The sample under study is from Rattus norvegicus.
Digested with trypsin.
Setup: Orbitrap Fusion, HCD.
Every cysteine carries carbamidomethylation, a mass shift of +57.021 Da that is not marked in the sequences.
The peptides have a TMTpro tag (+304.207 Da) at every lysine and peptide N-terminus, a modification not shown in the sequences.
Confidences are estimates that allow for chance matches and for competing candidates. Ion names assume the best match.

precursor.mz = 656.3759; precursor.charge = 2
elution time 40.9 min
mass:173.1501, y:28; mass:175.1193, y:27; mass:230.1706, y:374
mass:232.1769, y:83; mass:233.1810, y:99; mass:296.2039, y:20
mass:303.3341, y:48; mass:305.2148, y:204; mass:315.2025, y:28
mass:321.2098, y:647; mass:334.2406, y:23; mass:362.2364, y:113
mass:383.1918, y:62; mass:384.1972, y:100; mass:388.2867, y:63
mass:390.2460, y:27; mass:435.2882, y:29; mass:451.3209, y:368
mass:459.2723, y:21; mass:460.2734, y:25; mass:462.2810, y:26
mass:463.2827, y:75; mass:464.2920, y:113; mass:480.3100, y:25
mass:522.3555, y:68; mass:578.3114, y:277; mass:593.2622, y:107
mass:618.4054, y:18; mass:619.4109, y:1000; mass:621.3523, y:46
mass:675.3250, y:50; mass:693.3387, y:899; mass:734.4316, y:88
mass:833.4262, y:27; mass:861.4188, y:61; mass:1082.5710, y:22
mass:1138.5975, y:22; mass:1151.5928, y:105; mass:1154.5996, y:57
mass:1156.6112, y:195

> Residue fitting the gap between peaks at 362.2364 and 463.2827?
The difference is 101.0463, which corresponds to threonine (T), residue mass 101.0477.

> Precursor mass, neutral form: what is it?
With 1.00728 as the proton mass, (m/z − 1.00728) × 2 = 1310.737 Da.

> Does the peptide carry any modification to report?
The answer is no.

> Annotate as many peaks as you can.
451.3209: y1, 522.3555: y2, 619.4109: y3, 734.4316: y4, 362.2364: b1, 463.2827: b2, 578.3114: b3, 693.3387: b4, 675.3250: b4-H2O, 334.2406: a1, 435.2882: a2, 305.2148: whole tag

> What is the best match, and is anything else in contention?
GTDDPAK [secure]

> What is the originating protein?
Carboxylesterase 1C (Ces1c, P10959), residues 391 to 397 (not unique: other genes encoding it, 1).

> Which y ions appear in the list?
y1, y2, y3 and y4.

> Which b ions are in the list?
b1, b2, b3 and b4.